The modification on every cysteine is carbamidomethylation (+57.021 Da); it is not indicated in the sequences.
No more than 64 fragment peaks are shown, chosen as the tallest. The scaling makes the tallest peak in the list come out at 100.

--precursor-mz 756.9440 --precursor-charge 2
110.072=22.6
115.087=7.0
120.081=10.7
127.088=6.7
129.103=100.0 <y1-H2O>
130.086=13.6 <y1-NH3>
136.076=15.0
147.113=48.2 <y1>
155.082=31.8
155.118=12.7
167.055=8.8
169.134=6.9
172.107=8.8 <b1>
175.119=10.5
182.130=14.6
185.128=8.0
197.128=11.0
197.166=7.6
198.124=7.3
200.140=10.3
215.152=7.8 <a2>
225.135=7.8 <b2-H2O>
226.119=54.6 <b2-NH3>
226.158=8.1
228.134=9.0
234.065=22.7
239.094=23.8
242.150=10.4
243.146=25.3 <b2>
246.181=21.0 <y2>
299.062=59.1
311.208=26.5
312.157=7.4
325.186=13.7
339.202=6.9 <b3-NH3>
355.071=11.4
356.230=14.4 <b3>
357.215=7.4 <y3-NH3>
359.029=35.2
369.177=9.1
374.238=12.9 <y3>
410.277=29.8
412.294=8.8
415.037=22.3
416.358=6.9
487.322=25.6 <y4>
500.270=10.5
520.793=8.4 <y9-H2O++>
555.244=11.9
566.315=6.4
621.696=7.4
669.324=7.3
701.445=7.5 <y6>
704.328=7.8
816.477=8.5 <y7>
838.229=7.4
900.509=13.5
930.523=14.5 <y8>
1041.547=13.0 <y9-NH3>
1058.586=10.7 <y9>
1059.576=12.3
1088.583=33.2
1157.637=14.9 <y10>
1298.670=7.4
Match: [+43.0058]-KALVQNDTLLQVK
How sure: 0.99
Alternatives: n/a
Modified residues: carbamylation on the N-terminus
Molecular formula: C66H117N19O21
Calculated monoisotopic mass: 1511.8671 Da
Matched intensity: 41%
Source protein: Histone H1.10 (H1-10, Q92522)
Precursor neutral mass: 1511.873 Da
Order taken from the database: T8-L9

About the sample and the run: Sample origin: Homo sapiens. Conditions of this sample: material: lung tissue; clinical group: adjacent non-tumor lung; method: label-free LC-MS/MS, Q Exactive, basic reversed-phase fractionation; fraction: bRPLC fraction 07. These are HCD spectra.